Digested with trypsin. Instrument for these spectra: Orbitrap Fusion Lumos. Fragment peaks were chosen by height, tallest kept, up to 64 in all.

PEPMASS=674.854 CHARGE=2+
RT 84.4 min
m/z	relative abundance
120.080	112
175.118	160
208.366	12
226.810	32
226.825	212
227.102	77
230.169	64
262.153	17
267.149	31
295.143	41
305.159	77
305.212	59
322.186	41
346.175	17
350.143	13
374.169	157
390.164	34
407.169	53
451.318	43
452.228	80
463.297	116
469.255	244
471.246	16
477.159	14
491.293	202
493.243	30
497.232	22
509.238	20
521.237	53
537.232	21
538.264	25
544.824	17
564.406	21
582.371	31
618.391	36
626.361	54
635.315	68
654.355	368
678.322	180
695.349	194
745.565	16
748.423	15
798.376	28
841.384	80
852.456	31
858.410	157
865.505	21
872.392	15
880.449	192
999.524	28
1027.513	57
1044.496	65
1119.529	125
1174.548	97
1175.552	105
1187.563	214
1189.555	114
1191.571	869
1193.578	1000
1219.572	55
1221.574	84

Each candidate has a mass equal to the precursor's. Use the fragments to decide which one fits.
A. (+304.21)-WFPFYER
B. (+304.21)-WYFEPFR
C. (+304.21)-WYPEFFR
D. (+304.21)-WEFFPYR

C; (+304.21)-WYPEFFR. Ion types: b and y; matched: 3 for A, 7 for B, 9 for C and 3 for D.

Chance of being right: 99%
Peak identities: {"654.355": "b2", "469.255": "y3", "491.293": "b1", "695.349": "y5", "880.449": "b4", "678.322": "y5-NH3", "175.118": "y1", "858.410": "y6", "374.169": "int. PEF", "463.297": "a1", "120.080": "Imm-F", "841.384": "y6-NH3", "452.228": "y3-NH3", "305.159": "y2-NH3", "305.212": "tag ion", "1027.513": "b5", "626.361": "a2", "521.237": "int. PEFF", "322.186": "y2", "390.164": "int. YPE", "852.456": "a4", "999.524": "a5", "537.232": "int. YPEF"}